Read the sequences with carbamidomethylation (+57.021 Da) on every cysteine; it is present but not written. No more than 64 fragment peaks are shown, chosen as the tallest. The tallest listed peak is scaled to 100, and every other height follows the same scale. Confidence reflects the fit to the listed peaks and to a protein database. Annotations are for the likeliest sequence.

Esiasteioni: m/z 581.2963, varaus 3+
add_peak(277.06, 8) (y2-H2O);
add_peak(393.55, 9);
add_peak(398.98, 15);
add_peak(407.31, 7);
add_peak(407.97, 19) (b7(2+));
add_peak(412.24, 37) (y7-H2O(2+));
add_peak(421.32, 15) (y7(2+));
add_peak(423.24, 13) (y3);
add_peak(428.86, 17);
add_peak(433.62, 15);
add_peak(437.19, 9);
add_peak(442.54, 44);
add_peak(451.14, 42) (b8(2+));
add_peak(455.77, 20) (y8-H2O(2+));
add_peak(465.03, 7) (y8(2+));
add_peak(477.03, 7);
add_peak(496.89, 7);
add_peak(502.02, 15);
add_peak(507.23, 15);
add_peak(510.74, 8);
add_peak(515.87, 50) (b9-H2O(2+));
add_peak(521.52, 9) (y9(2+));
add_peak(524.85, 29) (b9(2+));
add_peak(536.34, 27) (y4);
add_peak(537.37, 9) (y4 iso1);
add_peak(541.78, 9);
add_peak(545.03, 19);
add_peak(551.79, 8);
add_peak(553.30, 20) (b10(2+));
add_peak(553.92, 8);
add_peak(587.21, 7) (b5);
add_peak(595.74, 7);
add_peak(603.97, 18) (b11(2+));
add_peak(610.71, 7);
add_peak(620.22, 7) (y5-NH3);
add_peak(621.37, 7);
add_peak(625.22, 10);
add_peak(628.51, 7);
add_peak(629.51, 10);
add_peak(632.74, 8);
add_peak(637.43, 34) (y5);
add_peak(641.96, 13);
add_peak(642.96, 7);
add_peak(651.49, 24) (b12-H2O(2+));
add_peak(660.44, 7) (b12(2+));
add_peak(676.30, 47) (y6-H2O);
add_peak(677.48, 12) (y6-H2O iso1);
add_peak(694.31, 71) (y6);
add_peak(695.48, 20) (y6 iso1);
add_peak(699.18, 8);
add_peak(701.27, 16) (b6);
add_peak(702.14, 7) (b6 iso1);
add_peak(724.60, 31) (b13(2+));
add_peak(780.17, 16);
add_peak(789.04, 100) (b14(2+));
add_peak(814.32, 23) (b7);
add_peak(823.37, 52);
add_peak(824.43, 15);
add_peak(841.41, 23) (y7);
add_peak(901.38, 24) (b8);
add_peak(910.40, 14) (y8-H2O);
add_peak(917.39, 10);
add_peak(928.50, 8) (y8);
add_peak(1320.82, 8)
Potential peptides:
1. DSDRLNLSFGTIKEF (high)
Mods: none; Molecular formula: C77H120N20O26; Explained intensity: 67%; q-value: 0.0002; From protein: Uncharacterized protein C458.02c (SPAC458.02c, Q9P3W6); Taxon: Schizosaccharomyces pombe; Neutral mass: 1740.867 Da; Order not fixed by the main ion series: D1-L5

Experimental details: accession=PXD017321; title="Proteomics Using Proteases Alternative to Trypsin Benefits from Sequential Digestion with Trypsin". The sample was prepared from Schizosaccharomyces pombe OY26. Conditions of this sample: strain: oy26; material: whole cell lysate; extract: in-gel digest with AspN. Digestion of the proteins employed Asp-N. Measured on LTQ Orbitrap Elite (CID). MS2 resolution: low (0.5 m/z tolerance).